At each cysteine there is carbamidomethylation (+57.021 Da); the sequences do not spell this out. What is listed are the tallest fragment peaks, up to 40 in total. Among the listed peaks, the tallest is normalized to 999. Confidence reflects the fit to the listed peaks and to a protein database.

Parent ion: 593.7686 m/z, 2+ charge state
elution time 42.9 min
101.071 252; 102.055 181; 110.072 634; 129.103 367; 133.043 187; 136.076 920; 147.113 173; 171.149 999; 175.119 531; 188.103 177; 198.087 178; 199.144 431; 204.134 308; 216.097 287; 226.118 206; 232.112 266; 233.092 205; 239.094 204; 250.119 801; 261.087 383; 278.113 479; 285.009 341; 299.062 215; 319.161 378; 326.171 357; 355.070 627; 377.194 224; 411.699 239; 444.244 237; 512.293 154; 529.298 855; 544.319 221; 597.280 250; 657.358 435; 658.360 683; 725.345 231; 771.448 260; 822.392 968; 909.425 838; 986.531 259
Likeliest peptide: NYSPQQYMR, probability 0.99
Modifications: none | Chemical formula: C51H75N15O16S | Theoretical neutral mass: 1185.5237 Da | Precursor error: -0.9 ppm | Share of listed intensity explained: 37% | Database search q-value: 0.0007 | Precursor neutral mass: 1185.523 Da
Fragment assignments: immonium Q at 101.07 | immonium Y at 136.08 | y1 at 175.12 | a2 at 250.12 | b2-17 at 261.09 | b2 at 278.11 | y6^2 at 411.70 | y4 at 597.28 | y5 at 725.35 | y6 at 822.39 | y7 at 909.43

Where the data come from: Proteins were subjected to digestion with trypsin. These are HCD spectra acquired on Q Exactive HF.